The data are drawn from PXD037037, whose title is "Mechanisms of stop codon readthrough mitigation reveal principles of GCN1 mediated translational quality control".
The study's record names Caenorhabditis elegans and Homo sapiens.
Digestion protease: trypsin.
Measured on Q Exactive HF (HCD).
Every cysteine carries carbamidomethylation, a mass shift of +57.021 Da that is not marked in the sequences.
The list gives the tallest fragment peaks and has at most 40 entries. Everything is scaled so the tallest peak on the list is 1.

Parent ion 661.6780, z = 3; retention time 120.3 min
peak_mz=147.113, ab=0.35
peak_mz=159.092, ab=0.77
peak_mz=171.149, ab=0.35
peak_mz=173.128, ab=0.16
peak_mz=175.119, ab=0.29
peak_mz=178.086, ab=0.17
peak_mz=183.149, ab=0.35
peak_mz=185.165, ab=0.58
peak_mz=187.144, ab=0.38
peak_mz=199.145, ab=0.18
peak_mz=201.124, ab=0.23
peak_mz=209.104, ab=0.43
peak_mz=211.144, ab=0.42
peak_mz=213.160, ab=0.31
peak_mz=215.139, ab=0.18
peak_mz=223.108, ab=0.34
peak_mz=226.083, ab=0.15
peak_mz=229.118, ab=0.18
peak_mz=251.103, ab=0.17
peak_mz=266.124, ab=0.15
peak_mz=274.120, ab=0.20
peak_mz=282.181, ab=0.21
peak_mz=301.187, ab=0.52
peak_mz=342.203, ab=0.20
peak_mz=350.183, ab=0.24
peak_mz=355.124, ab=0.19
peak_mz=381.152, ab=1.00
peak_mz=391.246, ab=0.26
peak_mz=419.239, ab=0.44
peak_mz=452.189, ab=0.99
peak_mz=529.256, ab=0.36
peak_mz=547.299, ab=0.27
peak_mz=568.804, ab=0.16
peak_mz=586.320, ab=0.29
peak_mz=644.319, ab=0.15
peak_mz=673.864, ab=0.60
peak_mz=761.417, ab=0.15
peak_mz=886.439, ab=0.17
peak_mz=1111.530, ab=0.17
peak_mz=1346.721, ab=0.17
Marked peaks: y1 at 147.113 | y5 at 586.320 | y7 at 886.439 | y11 at 1346.721 | y11++ at 673.864 | b2 at 251.103 | a2 at 223.108 | W immonium at 159.092
Suggested sequence: YSWSIPLIHHYPNVEK [fairly confident]
Chemical formula: C95H135N23O24
Monoisotopic mass: 1982.0050 Da
Precursor error: +3.6 ppm
Explained intensity: 22%
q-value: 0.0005
Protein match: Probable glycerol-3-phosphate acyltransferase, mitochondrial (acl-6, Q22949)
Protein's organism: Caenorhabditis elegans
Observed mass: 1982.012 Da